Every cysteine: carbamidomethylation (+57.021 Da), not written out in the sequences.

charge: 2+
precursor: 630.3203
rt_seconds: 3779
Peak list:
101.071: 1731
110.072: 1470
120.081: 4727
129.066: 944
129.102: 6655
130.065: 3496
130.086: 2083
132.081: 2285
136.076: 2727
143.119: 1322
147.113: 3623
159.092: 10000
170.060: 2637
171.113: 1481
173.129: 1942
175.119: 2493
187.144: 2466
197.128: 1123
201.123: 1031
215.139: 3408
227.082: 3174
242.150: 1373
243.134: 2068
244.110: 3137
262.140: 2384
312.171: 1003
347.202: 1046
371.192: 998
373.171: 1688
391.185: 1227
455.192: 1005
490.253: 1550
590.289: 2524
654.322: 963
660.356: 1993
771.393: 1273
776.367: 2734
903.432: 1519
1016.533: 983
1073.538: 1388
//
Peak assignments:
101.071  imm. Q
129.102  y1-H2O+
130.086  y1-NH3+
147.113  y1+
159.092  imm. W
244.110  b2+
262.140  y2+
373.171  y3-H2O+
391.185  y3+
490.253  y4+
660.356  y6+
771.393  y7-NH3+
903.432  y8+
1016.533  y9+
1073.538  y10+
First choice: WGLDQGLVEDK, very high
Mods: none
Chemical formula: C56H86N14O19
Bonds covered: 8 of 10
Observed mass: 1258.626 Da
Residues the ladder does not order: D4-Q5, G6-L7

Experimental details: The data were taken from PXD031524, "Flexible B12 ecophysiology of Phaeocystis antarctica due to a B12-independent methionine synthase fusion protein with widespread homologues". Organism of origin: Phaeocystis antarctica. The protease used was trypsin. The instrument was Q Exactive.